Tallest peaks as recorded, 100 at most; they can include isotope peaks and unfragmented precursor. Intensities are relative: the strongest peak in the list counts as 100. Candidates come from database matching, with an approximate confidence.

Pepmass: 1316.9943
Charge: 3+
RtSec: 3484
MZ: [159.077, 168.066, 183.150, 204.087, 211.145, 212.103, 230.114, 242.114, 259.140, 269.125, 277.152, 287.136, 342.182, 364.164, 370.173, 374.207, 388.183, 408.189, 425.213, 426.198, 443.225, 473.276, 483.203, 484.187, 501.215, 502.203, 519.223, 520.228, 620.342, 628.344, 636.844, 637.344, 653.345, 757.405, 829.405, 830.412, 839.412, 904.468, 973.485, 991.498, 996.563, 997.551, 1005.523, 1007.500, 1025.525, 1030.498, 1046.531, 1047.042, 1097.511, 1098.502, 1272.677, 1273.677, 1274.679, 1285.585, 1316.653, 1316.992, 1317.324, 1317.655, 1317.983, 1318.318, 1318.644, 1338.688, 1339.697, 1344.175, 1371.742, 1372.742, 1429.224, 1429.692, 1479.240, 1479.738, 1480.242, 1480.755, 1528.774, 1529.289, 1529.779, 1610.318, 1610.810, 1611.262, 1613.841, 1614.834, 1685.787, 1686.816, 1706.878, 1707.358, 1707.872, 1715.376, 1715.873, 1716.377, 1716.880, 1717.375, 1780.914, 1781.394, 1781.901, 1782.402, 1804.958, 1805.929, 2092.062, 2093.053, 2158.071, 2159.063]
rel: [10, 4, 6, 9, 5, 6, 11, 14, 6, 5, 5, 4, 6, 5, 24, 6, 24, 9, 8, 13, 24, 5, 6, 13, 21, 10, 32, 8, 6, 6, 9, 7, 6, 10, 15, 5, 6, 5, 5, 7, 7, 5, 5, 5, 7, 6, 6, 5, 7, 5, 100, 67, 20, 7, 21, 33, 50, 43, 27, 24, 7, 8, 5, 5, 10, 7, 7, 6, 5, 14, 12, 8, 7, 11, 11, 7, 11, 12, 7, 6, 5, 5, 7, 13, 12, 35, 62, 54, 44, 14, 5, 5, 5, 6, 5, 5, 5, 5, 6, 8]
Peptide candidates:
#1 TGTQMPIYVTGITNHQNPFSFGNAVPGLTFHWSVTK selected as M+1 [0.90]
PTMs: none; Intensity explained: 69%; From protein: Nuclear pore membrane glycoprotein 210 (NUP210, Q8TEM1); Taxon: Homo sapiens; Order not shown by the fragments: T1-G2, T3-Q4, P6-I7, T10-N17, P18-F21, G22-A24, P26-L28, W32-K36
Fragment matches: y5 (620.342), y6 (757.405), y7 (904.468), y8 (1005.523), y11 (1272.677), y11(2+) (636.844), y12 (1371.742), y15 (1613.841), y19 (2092.062), y19(2+) (1046.531), y27(2+) (1479.240), y28(2+) (1528.774), y29(2+) (1610.318), y31(2+) (1715.376), y32(2+) (1780.914), b2 (159.077), b4 (388.183), b5 (519.223), b9 (991.498), y31-NH3(2+) (1706.878), b3-H2O (242.114), b4-H2O (370.173), b5-H2O (501.215), b5-NH3 (502.203), b9-H2O (973.485), precursor(3+) (1316.653), internal-PI-CO (183.150), internal-PI (211.145), internal-NP (212.103), internal-TQ (230.114), internal-GTQ-H2O (269.125), internal-GTQ (287.136), internal-PIY (374.207), internal-PIYV (473.276), internal-PGLTFH (653.345), b5 13C (520.228), y11(2+) 13C (637.344), y11 13C (1273.677), y11 13C2 (1274.679), precursor(3+) 13C (1316.992), precursor(3+) 13C2 (1317.324), precursor(3+) 13C3 (1317.655), y12 13C (1372.742), y27(2+) 13C (1479.738), y27(2+) 13C2 (1480.242), y27(2+) 13C3 (1480.755), y29(2+) 13C (1610.810), y15 13C (1614.834), y31(2+) 13C (1715.873), y31(2+) 13C2 (1716.377), y31(2+) 13C3 (1716.880), y19 13C (2093.053)

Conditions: The sample comes from Homo sapiens. The digest was prepared with trypsin. Ion dissociation was performed by HCD.